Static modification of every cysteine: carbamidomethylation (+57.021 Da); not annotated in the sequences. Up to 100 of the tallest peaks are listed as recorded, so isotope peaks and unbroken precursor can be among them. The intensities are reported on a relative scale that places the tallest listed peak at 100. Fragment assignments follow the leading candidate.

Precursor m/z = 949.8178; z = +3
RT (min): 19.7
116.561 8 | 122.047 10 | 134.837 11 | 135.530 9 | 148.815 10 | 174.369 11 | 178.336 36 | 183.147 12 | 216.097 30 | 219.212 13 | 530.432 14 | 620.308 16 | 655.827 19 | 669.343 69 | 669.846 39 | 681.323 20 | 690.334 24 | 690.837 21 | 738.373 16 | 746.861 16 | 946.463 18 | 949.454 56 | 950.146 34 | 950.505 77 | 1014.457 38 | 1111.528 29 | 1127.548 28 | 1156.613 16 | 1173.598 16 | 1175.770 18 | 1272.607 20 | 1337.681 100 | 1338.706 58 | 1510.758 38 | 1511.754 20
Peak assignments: y8 (1014.46) | y9 +L (1127.55) | y11 +PL (1337.68) | y11++ (669.34) | y20++ (1173.60) | b2 +TN (216.10) | b10 (1111.53) | b11++ +Q (620.31) | b12++ +A (655.83) | b14 +SL (1510.76) | b13-H2O++ (690.33) | b14-H2O++ (746.86) | y11++ 13C (669.85) | b13-H2O++ 13C (690.84) | b14 13C (1511.75)
Interpretation: TNANTPDRLQQASLPLLSNTNCKKY
Match confidence: 90%
Alternative assignments: -
Molecular formula: C120H199N37O41S; Error: -1.0 ppm; Intensity explained: 52%; Bonds covered: 8 of 24; Source protein: Chymotrypsinogen A (P00766); Position in protein: 147-171; Residues the ladder does not order: T1-N2, A3-T5, P6-Q10, S13-L14, P15-L16, S18-Y25

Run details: Taxonomy: Homo sapiens. Sample details: material: sperm; extract: acid-extracted protamines, gel bands of protamine 1 and 2. Peptides were generated by digestion with chymotrypsin. Recorded on Orbitrap Fusion Lumos.